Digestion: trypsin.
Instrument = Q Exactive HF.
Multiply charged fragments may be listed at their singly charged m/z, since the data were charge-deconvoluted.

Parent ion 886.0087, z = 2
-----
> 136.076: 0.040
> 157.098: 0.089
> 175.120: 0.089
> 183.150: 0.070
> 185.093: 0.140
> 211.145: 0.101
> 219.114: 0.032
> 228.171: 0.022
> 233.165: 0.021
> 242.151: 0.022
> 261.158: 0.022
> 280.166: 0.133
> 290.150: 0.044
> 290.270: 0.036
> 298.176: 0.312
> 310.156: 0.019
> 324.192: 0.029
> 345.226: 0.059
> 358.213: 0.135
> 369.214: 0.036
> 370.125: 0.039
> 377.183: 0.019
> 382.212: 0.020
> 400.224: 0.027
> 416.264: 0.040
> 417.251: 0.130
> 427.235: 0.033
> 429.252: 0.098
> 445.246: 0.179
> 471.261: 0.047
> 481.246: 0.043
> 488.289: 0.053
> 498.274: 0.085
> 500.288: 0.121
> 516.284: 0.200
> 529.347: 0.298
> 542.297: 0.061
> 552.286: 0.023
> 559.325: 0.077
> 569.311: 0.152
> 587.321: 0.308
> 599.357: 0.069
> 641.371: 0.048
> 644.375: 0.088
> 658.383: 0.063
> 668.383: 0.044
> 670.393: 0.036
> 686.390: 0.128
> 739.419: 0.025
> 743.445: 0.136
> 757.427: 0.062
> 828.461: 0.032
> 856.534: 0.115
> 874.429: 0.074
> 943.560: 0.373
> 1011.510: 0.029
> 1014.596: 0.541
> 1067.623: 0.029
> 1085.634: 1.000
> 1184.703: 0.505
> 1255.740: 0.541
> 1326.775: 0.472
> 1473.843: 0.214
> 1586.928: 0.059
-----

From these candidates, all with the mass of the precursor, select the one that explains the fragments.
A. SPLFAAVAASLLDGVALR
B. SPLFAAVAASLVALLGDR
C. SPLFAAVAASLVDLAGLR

Selected: C, SPLFAAVAASLVDLAGLR.

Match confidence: 0.99
Peak identities: [(175.120, "y1"), (345.226, "y3"), (416.264, "y4"), (529.347, "y5"), (644.375, "y6"), (743.445, "y7"), (856.534, "y8"), (943.560, "y9"), (1014.596, "y10"), (1085.634, "y11"), (1184.703, "y12"), (1255.740, "y13"), (1326.775, "y14"), (1473.843, "y15"), (1586.928, "y16"), (185.093, "b2"), (298.176, "b3"), (445.246, "b4"), (516.284, "b5"), (587.321, "b6"), (686.390, "b7"), (757.427, "b8"), (828.461, "b9"), (1067.623, "y11-H2O"), (280.166, "b3-H2O"), (427.235, "b4-H2O"), (498.274, "b5-H2O"), (569.311, "b6-H2O"), (668.383, "b7-H2O"), (739.419, "b8-H2O"), (157.098, "a2"), (417.251, "a4"), (488.289, "a5"), (559.325, "a6"), (183.150, "internal PL-CO"), (211.145, "internal PL"), (219.114, "internal FA"), (233.165, "internal LF-CO"), (242.151, "internal AAV"), (261.158, "internal LF"), (290.150, "internal FAA"), (358.213, "internal PLF"), (429.252, "internal PLFA"), (500.288, "internal PLFAA"), (599.357, "internal PLFAAV")]